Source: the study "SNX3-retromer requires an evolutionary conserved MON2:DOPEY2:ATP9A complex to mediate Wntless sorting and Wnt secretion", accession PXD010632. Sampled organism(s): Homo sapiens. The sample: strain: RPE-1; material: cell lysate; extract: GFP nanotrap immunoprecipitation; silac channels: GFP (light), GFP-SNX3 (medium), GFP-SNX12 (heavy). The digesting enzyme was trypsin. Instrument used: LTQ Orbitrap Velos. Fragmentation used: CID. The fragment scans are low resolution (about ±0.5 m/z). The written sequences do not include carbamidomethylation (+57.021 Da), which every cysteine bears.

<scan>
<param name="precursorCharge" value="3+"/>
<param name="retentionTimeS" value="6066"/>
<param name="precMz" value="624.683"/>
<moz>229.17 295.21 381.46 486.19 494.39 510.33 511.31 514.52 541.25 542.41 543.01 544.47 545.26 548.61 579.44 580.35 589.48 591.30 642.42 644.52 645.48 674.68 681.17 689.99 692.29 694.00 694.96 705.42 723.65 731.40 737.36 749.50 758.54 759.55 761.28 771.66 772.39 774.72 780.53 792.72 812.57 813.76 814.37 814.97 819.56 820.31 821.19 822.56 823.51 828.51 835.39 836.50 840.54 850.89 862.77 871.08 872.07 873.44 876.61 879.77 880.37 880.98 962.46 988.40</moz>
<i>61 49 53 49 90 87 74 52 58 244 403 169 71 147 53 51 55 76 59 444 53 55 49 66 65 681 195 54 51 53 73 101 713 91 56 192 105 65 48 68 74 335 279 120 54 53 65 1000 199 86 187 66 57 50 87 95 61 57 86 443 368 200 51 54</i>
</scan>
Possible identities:
- LDQEVAEVDK[+8.0142]NIELLK[+8.0142] (99%)
Modified residues: a heavy SILAC label on K10 and a heavy SILAC label on K16 | Elemental formula: C69[13C]12H138N16[15N]4O29 | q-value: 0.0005 | Protein: Tumor susceptibility gene 101 protein (TSG101, Q99816) | Location: 277-292 | Measured neutral mass: 1871.027 Da
Interpreted peaks: 381.46 -> y3, 510.33 -> y4, 873.44 -> y7, 544.47 -> y9++, 644.52 -> y11++, 694.00 -> y12++, 758.54 -> y13++, 822.56 -> y14++, 879.77 -> y15++, 229.17 -> b2, 486.19 -> b4, 749.50 -> y13-H2O++, 871.08 -> y15-H2O++